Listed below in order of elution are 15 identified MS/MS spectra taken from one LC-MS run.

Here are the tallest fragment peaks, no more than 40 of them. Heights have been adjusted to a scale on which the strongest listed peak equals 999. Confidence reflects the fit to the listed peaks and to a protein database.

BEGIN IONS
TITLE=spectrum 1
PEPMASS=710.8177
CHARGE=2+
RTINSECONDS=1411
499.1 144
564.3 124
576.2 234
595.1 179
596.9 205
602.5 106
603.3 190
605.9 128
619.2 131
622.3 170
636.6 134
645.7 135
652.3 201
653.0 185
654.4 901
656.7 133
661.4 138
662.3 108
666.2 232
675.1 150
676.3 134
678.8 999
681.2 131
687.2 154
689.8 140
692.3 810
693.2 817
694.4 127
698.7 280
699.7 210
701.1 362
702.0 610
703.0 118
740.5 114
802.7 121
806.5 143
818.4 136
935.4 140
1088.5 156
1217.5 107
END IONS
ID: LPQM[+15.9949]ETEGADEGK, 99%
Peak identities: {"y6": 576.2, "y8": 806.5, "y9": 935.4, "y11++": 605.9, "y12++": 654.4, "b10": 1088.5, "b11": 1217.5, "precursor-H2O++": 702.0}

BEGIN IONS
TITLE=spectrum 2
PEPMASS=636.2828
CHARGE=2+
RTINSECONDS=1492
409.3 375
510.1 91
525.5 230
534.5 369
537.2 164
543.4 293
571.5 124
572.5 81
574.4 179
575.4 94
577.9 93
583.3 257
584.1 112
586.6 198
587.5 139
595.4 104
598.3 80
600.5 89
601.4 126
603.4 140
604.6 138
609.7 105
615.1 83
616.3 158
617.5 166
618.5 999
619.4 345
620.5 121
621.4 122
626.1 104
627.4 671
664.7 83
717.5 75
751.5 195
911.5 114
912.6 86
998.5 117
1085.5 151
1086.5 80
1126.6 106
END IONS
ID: VSSSC[+57.0215]LTM[+15.9949]ENK, 99%
Peak identities: {"y4": 537.2, "y6": 751.5, "y7": 911.5, "y8": 998.5, "y9": 1085.5, "y9++": 543.4, "y9-H2O++": 534.5, "b6-H2O": 616.3, "b7-H2O": 717.5, "precursor-H2O++": 627.4, "y9 13C": 1086.5}

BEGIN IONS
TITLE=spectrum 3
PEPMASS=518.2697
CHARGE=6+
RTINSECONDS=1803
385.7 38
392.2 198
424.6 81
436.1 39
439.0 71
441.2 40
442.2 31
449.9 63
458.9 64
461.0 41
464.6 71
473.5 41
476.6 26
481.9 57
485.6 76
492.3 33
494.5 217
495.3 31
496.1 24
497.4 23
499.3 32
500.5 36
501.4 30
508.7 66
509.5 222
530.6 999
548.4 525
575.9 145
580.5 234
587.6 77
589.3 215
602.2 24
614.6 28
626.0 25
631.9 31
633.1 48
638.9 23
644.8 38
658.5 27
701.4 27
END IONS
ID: KQELDSSQAPQQPGKPPDPGRPPQHGLSK, 85%
Peak identities: {"y17+++": 589.3, "b4": 499.3, "b6": 701.4, "b9++": 494.5}

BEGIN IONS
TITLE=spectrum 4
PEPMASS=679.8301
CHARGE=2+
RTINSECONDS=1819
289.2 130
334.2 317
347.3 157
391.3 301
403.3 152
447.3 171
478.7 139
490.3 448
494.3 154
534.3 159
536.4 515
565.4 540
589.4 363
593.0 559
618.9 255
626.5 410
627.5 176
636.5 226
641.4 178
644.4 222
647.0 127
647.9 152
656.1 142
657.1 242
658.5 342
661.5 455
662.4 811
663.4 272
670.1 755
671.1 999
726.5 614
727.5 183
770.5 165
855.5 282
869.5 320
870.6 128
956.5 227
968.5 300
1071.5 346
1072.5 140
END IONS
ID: SSIDTEHVVSER, 99%
Peak identities: {"y3": 391.3, "y4": 490.3, "y5": 589.4, "y6": 726.5, "y7": 855.5, "y8": 956.5, "y9": 1071.5, "y9++": 536.4, "y11++": 636.5, "b4": 403.3, "b7": 770.5, "b8": 869.5, "b9": 968.5, "y10++ or b11++": 593.0, "precursor-H2O++": 671.1, "y6 13C": 727.5, "b8 13C": 870.6, "y9 13C": 1072.5}

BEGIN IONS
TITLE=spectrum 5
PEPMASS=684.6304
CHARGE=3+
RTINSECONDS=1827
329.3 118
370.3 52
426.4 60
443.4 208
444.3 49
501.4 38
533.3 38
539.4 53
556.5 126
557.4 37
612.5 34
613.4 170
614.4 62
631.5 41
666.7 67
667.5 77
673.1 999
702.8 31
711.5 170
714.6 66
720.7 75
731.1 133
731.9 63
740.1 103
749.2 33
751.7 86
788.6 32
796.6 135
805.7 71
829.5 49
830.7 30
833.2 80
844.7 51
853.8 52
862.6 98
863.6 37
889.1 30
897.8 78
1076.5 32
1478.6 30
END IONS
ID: EEEYGKDNEEDTGLNPGR, 99%
Peak identities: {"y3": 329.3, "y4": 443.4, "y5": 556.5, "y6": 613.4, "y7": 714.6, "y8": 829.5, "y14++": 751.7, "y14+++": 501.4, "y15++": 833.2, "y16++": 897.8, "b10++": 612.5, "b12++": 720.7, "b13++": 749.2, "b14++": 805.7, "b15++": 862.6, "b3-H2O": 370.3, "b4-H2O": 533.3, "b9-H2O": 1076.5, "b12-H2O++": 711.5, "b13-H2O": 1478.6, "b13-H2O++": 740.1, "b14-H2O++": 796.6, "y4 13C": 444.3, "y5 13C": 557.4, "y6 13C": 614.4, "y8 13C": 830.7}

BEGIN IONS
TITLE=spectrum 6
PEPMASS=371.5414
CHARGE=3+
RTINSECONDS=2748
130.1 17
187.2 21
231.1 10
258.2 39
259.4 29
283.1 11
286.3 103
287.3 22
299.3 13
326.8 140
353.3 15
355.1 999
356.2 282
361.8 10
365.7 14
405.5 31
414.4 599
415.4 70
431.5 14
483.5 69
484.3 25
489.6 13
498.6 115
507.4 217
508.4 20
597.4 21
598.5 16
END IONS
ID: VWTELIHSK, 99%
Peak identities: {"y5": 597.4, "y7++": 414.4, "y8++": 507.4, "b2": 286.3, "y7-H2O++": 405.5, "y8-H2O++": 498.6, "a2": 258.2, "y6-H2O++ or y6-NH3++": 355.1}

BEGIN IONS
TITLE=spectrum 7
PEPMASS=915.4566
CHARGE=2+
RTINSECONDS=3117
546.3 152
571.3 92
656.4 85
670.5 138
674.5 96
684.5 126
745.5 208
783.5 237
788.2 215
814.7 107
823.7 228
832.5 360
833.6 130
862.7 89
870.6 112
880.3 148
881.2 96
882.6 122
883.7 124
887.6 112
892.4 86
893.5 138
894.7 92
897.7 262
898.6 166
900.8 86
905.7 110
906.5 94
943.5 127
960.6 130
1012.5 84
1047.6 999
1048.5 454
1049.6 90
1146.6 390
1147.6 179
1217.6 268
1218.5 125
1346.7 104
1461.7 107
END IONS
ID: ALALDEAVSQSAQFHDK, 99%
Peak identities: {"y4": 546.3, "y5": 674.5, "y6": 745.5, "y7": 832.5, "y8": 960.6, "y9": 1047.6, "y10": 1146.6, "y11": 1217.6, "y12": 1346.7, "y13": 1461.7, "y14++": 788.2, "y15++": 823.7, "y16++": 880.3, "b7": 684.5, "b8": 783.5, "b9": 870.6, "y8-NH3": 943.5, "y5-H2O or a7": 656.4, "y7 13C": 833.6, "y9 13C": 1048.5, "y10 13C": 1147.6, "y11 13C": 1218.5}

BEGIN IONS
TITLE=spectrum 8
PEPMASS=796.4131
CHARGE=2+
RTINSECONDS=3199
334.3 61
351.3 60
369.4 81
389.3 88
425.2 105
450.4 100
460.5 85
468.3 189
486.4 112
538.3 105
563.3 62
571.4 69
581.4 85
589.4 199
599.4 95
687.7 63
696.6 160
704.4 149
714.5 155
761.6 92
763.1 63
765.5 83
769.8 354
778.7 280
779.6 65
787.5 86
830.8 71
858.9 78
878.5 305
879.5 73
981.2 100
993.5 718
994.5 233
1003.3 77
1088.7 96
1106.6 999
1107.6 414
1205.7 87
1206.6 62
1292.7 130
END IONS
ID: LSVSVIDSSDEATIR, 99%
Peak identities: {"y3": 389.3, "y4": 460.5, "y5": 589.4, "y6": 704.4, "y8": 878.5, "y9": 993.5, "y10": 1106.6, "y11": 1205.7, "y12": 1292.7, "y13++": 696.6, "b5": 486.4, "b6": 599.4, "b7": 714.5, "y10-H2O": 1088.7, "b4-H2O": 369.4, "b5-H2O": 468.3, "b6-H2O": 581.4, "precursor-H2O++": 787.5, "y8 13C": 879.5, "y9 13C": 994.5, "y10 13C": 1107.6, "y11 13C": 1206.6}

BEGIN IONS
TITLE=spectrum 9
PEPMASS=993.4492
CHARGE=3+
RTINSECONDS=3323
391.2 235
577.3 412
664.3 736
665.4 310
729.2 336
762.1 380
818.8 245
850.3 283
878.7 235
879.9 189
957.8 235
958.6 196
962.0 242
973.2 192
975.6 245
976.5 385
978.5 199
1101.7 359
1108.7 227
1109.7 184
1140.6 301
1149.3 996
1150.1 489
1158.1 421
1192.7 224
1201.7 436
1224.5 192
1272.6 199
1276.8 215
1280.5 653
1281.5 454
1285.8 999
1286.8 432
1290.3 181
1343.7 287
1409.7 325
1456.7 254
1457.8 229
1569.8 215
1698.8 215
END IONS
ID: SQALGNQNSENEALLEGDDDTLSSVDEK, 90%
Peak identities: {"y3": 391.2, "y5": 577.3, "y6": 664.3, "y10": 1108.7, "y12": 1280.5, "y13": 1409.7, "y14++": 762.1, "y15++": 818.8, "y18++": 975.6, "y21++": 1140.6, "y24++": 1290.3, "b12": 1272.6, "b13": 1343.7, "b14": 1456.7, "b14++": 729.2, "b15": 1569.8, "b16": 1698.8, "b16++": 850.3, "b17++": 878.7, "b21++": 1101.7, "b22++": 1158.1, "b23++": 1201.7, "y9-NH3": 976.5, "b22-H2O++": 1149.3, "b23-H2O++": 1192.7, "b25-H2O++": 1285.8, "y6 13C": 665.4, "y10 13C": 1109.7, "y12 13C": 1281.5, "b14 13C": 1457.8}

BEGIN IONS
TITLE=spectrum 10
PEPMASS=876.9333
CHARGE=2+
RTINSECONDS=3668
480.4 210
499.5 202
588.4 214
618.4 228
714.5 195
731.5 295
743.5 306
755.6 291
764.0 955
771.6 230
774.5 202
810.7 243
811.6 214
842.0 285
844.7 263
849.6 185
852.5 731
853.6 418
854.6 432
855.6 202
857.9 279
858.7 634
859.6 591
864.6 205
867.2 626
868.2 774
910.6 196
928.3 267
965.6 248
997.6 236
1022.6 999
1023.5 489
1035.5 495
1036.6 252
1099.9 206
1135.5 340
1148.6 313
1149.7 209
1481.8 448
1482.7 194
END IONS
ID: IIYNNLGIDEGAWM[+15.9949]K, 90%
Peak identities: {"y3": 480.4, "y7": 852.5, "y8": 965.6, "y9": 1022.6, "y10": 1135.5, "y13++": 764.0, "b5": 618.4, "b6": 731.5, "b6-NH3": 714.5, "b7-NH3": 771.6, "precursor-H2O++": 868.2, "y7 13C": 853.6, "y9 13C": 1023.5}

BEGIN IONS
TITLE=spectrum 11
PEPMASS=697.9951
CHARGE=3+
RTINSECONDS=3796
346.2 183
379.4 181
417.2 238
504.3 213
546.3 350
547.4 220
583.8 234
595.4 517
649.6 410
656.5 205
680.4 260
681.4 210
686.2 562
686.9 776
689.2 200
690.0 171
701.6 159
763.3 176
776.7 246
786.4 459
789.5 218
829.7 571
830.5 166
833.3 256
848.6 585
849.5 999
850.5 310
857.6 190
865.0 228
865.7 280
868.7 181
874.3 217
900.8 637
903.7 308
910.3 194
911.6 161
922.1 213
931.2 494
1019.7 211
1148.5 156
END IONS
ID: NC[+57.0215]AASGSDPTDLNSPLLFGR, 90%
Peak identities: {"y3": 379.4, "y7": 789.5, "y8": 903.7, "y17++": 874.3, "b3": 346.2, "b4": 417.2, "b5": 504.3, "b8": 763.3, "b12++": 595.4, "b17++": 857.6, "b18++": 931.2, "y12-H2O++": 656.5, "y17-H2O++": 865.0, "b14-H2O++": 686.9, "b17-H2O++": 848.6, "b18-H2O++": 922.1}

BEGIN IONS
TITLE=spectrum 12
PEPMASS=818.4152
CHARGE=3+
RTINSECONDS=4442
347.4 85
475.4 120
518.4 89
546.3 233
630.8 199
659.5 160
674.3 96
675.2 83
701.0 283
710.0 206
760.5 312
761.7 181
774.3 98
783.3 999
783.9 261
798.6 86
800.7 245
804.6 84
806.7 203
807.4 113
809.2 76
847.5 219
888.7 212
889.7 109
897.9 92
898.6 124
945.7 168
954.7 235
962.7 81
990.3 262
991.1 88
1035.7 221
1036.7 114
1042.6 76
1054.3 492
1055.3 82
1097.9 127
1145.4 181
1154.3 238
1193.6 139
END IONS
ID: KDALSSC[+57.0215]QEQLSAFQTLAQSLK, 99%
Peak identities: {"y3": 347.4, "y4": 475.4, "y5": 546.3, "y6": 659.5, "y7": 760.5, "y8": 888.7, "y9": 1035.7, "y9++": 518.4, "y11": 1193.6, "b11++": 630.8, "b12++": 674.3, "b13++": 710.0, "b15++": 847.5, "b16++": 897.9, "b17++": 954.7, "b18++": 990.3, "b19++": 1054.3, "b20++": 1097.9, "b13-H2O++": 701.0, "b17-H2O++": 945.7, "b21-H2O++": 1145.4, "b21++ or y21-H2O++": 1154.3, "y7 13C": 761.7, "y8 13C": 889.7, "y9 13C": 1036.7}

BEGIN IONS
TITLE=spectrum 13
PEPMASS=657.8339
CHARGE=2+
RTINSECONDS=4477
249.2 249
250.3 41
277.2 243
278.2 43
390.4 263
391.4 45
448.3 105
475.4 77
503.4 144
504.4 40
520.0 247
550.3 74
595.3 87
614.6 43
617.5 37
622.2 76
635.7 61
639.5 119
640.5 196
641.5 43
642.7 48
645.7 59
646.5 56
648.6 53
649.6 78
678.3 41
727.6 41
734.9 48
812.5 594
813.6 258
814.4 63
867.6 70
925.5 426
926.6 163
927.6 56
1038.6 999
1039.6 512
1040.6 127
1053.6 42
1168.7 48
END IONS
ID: YILIC[+57.0215]GFWDK, 99%
Peak identities: {"y3": 448.3, "y4": 595.3, "y6": 812.5, "y7": 925.5, "y8": 1038.6, "y8++": 520.0, "b2": 277.2, "b3": 390.4, "b4": 503.4, "b7": 867.6, "b8": 1053.6, "b9": 1168.7, "a2": 249.2, "a4": 475.4, "b3 13C": 391.4, "b4 13C": 504.4, "y6 13C": 813.6, "y7 13C": 926.6, "y8 13C": 1039.6}

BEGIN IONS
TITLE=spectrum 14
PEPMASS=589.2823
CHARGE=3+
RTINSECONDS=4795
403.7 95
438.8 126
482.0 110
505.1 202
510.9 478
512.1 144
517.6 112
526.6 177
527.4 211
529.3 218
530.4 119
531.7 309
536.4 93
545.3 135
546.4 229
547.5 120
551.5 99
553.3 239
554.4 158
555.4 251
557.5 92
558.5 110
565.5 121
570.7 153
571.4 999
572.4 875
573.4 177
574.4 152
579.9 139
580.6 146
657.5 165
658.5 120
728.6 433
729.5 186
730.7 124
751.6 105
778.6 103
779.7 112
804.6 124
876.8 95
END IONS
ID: SC[+57.0215]NPVVFSFYNYLR, 90%
Peak identities: {"y4": 565.5, "y5": 728.6, "y7++": 482.0, "y8++": 555.4, "b5": 558.5, "b6": 657.5, "b7": 804.6, "b9-H2O++": 510.9, "y5 13C": 729.5}

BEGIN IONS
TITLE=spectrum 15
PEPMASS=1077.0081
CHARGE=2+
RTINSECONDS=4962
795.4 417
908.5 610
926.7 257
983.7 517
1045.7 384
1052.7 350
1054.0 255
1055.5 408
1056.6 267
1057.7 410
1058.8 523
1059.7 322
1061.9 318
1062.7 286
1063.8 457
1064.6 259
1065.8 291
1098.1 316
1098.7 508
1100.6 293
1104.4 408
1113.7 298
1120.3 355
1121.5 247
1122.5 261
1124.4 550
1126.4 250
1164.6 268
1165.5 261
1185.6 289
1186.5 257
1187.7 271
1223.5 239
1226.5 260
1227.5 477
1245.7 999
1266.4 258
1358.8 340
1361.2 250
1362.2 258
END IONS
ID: [-17.0265]-QYDEFEIFDGPSGQSPLLK, 90%
Peak identities: {"y9": 926.7, "y10": 983.7, "y11": 1098.7, "y12": 1245.7, "y13": 1358.8, "b6": 795.4, "b7": 908.5, "b8": 1055.5, "b10": 1227.5, "b8 13C": 1056.6}

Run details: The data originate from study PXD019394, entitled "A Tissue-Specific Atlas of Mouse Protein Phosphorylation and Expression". The origin of the sample is Mus musculus. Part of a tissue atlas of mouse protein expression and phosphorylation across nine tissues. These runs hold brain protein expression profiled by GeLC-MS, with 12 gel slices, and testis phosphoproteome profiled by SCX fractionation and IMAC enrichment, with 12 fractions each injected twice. The protease here was trypsin. Run on LTQ Orbitrap, fragmented with CID. Fragments were measured at unit resolution, so match them within 0.5 m/z.